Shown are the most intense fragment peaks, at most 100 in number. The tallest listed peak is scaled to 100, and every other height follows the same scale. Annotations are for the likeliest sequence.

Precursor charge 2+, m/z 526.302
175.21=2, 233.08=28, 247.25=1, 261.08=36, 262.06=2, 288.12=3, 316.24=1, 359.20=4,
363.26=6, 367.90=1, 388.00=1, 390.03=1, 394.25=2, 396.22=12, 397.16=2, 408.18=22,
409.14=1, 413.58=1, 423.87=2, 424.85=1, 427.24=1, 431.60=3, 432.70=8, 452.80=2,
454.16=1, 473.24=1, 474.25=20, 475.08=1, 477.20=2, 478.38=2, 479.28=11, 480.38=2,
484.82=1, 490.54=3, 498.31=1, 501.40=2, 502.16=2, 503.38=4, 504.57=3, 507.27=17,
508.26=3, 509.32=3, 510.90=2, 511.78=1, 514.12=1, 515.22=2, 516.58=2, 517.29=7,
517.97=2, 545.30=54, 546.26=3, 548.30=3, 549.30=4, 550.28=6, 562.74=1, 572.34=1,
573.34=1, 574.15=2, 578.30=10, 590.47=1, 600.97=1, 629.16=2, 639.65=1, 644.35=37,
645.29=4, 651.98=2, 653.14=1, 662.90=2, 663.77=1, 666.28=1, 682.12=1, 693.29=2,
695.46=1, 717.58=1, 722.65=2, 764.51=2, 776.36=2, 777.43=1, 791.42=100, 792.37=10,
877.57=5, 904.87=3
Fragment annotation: [(233.08, "a2"), (261.08, "b2"), (288.12, "y2"), (359.20, "y3"), (396.22, "y7^2"), (408.18, "b3"), (409.14, "b3 13C"), (474.25, "y4"), (475.08, "y4 13C"), (479.28, "a4"), (507.27, "b4"), (508.26, "b4 13C"), (517.29, "p-H2O^2"), (545.30, "y5"), (546.26, "y5 13C"), (550.28, "a5"), (578.30, "b5"), (644.35, "y6"), (645.29, "y6 13C"), (693.29, "b6"), (764.51, "b7"), (791.42, "y7"), (792.37, "y7 13C"), (877.57, "b8")]
Best candidate: FLFVADAIR
How sure: confident, 99%
Calculated mass: 1050.5862 Da; Matched intensity: 78%; Bonds covered: 7 of 8; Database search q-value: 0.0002; Protein match: Ribulose bisphosphate carboxylase large chain (cbbL, A0A1E7YS71); Location: 210-218; Protein's organism: Acidithiobacillus caldus; Order taken from the database: F1-L2

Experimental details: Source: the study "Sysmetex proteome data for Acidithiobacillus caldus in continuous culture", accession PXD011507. Species of origin: Acidithiobacillus caldus. Conditions of this sample: strain: DSM 8584; genome: GCF_000175575.2; setting: axenic continuous culture, 38 °C; medium: Mackintosh basal salt medium with 5 mM potassium tetrathionate, pH 2.0. Digestion was done with trypsin. Instrument: LTQ Orbitrap Elite, CID. Fragment tolerance: 0.5 m/z.